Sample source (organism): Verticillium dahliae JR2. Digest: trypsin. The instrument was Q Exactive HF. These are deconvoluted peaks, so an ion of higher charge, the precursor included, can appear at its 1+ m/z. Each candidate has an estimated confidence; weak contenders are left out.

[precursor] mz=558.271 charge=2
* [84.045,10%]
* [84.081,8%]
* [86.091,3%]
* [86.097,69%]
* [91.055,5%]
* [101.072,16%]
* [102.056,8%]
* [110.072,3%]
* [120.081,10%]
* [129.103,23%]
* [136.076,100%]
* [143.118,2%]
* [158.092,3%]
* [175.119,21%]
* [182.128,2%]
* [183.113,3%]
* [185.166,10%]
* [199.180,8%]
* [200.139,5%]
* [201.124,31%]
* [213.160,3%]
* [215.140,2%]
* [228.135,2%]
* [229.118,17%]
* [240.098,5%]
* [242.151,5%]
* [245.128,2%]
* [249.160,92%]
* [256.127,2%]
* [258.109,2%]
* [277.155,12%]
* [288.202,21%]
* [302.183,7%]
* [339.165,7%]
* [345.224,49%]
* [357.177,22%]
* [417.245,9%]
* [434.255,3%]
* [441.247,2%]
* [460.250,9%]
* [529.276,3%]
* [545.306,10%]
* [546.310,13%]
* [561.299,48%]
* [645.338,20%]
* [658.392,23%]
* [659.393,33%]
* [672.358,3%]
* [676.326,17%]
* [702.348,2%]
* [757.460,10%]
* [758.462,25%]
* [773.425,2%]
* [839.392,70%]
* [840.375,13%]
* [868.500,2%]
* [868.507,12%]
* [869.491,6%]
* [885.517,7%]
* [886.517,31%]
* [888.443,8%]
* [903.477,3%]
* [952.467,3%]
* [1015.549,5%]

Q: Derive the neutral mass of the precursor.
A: It comes to 1114.527 Da, via (m/z − 1.00728) × 2.

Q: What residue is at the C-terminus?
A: Residue: arginine (R).

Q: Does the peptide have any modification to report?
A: Yes, modified as follows: deamidation on N6.

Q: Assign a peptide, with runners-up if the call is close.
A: YIYDTN[+0.9840]GIR (0.99)

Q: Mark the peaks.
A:
mz,ion
175.119,y1
288.202,y2
345.224,y3
460.250,y4
561.299,y5
676.326,y6
839.392,y7
952.467,y8
277.155,b2
158.092,y1-NH3
249.160,a2
86.097,imm. L/I
136.076,imm. Y

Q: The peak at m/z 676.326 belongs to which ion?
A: The peak at m/z 676.326 comes from y6, that is, the last 6 residues (DTNGIR), charge 1+.

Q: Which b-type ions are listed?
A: b2.